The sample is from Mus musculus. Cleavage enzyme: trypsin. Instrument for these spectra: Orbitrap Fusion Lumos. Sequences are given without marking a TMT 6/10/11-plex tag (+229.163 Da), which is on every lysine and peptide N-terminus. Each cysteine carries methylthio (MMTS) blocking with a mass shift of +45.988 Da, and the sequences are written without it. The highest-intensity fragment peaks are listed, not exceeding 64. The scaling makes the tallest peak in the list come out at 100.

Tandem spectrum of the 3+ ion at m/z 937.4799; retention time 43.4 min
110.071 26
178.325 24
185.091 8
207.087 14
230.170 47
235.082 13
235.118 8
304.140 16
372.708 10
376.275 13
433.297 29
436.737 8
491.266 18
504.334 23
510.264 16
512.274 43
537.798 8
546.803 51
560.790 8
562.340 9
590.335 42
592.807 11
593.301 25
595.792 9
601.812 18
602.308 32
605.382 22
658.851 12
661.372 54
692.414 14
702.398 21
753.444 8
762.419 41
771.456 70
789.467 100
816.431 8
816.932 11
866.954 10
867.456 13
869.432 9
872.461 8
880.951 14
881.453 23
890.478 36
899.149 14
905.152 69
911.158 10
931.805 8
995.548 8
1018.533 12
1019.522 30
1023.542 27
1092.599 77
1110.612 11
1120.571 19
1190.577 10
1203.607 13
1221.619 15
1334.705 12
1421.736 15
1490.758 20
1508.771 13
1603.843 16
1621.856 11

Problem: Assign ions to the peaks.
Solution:
ion	m/z
y1+ +K	376.275
y2+ +G	433.297
y3+ +A	504.334
y4+ +T	605.382
y5+ +S	692.414
y6+ +P	789.467
y9+ +PS[Phospho]H	1190.577
y9++	595.792
b3+ +SSS	491.266
b4+ +V	590.335
b5+ +A	661.372
b6+ +T	762.419
b7+ +Q	890.478
b8+ +Q	1018.533
y6-H2O+	771.456
y8-H3PO4+	995.548
y9-H3PO4+	1092.599
y9-H3PO4++	546.803
b7-H2O+	872.461
b10-NH3+	1203.607
b13-NH3+	1490.758
b14-NH3+	1603.843
a4+	562.340
precursor-NH3+++	931.805
int. PS	185.091
int. HP	235.118
imm. H	110.071
intact tag	230.170

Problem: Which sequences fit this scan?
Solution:
1) SSSVATQQTTLSSIPS[Phospho]HPSTAGK 95%